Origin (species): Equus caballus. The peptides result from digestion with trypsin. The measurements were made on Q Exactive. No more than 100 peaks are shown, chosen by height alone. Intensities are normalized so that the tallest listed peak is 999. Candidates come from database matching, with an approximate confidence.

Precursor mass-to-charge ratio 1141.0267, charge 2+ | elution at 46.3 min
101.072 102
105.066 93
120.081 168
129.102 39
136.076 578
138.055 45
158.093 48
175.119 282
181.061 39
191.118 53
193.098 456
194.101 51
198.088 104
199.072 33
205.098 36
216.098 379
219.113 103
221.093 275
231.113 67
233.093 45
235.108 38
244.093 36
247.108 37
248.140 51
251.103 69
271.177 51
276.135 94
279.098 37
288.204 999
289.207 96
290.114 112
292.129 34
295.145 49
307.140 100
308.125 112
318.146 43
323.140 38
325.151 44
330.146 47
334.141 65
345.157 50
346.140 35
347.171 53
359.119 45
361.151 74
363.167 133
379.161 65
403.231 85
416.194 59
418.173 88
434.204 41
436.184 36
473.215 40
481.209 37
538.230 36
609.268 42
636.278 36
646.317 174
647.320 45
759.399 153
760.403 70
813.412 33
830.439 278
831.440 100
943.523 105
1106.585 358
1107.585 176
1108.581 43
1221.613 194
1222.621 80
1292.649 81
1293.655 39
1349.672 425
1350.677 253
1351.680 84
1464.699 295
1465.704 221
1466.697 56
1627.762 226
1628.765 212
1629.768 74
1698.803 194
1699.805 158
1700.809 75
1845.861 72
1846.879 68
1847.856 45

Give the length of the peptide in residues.
20 residues in total.

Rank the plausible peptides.
GYSQFAYDGADYIALNEDLR (99%)

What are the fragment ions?
ion	m/z
y2	288.204
Y immonium	136.076
a2	193.098
y12	1349.672
int SQ	216.098
y9	1106.585
y13	1464.699
y1	175.119
y7	830.439
b2	221.093
y12 13C	1350.677
y14	1627.762
y13 13C	1465.704
y14 13C	1628.765
y10	1221.613
y15	1698.803
y9 13C	1107.585
y5	646.317
F immonium	120.081
y15 13C	1699.805
y6	759.399
int SQF	363.167
b3-18	290.114
b3	308.125
y8	943.523
int SQ-18	198.088
int FA	219.113
Q immonium	101.072
y7 13C	831.440
y2 13C	289.207
int QF	276.135
b4-18	418.173
y3	403.231
y12 13C2	1351.680
y11	1292.649
y10 13C	1222.621
y15 13C2	1700.809
y14 13C2	1629.768
int YSQ-18	361.151
y16	1845.861
y6 13C	760.403
int YS	251.103
y16 13C	1846.879
int YSQ	379.161
y13 13C2	1466.697
int QFA	347.171
int FA-28	191.118
a2 13C	194.101
y2-17	271.177
int QF-28	248.140
int SQF-18	345.157
y1-17	158.093
int NED	359.119
y5 13C	647.320
int YS-18	233.093
y9 13C2	1108.581
int SQFA	434.204
y11 13C	1293.655
int AY	235.108
int YD	279.098
b4	436.184
int NE	244.093
b6-18	636.278
y7-17	813.412

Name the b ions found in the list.
b2, b3 and b4.